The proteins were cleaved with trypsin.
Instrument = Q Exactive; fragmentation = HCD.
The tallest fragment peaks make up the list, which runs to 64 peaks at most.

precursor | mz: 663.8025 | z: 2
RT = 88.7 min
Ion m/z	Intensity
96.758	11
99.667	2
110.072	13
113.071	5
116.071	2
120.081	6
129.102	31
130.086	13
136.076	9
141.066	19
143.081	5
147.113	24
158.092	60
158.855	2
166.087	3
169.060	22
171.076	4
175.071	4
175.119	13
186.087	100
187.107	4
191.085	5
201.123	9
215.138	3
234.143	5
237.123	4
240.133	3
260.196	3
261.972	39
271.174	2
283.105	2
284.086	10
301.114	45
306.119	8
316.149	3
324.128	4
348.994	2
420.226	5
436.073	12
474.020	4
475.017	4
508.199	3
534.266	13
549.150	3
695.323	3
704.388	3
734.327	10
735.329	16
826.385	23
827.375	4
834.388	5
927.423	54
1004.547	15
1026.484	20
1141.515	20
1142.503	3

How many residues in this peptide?
The peptide is 11 residues long.

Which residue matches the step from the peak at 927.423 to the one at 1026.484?
For a gap of 99.061, the match is valine (V), with residue mass 99.068.

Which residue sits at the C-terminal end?
K, lysine.

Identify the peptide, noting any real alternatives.
NADVTYENC(+57.02)IK [0.99]

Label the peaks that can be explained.
y1	147.113
y2	260.196
y3	420.226
y4	534.266
y6	826.385
y7	927.423
y8	1026.484
y9	1141.515
b2	186.087
b3	301.114
y1-H2O	129.102
y1-NH3	130.086
b2-NH3	169.060
b3-H2O	283.105
b3-NH3	284.086
a2	158.092
internal VT	201.123
internal DVT	316.149
internal TYEN	508.199
imm. Y	136.076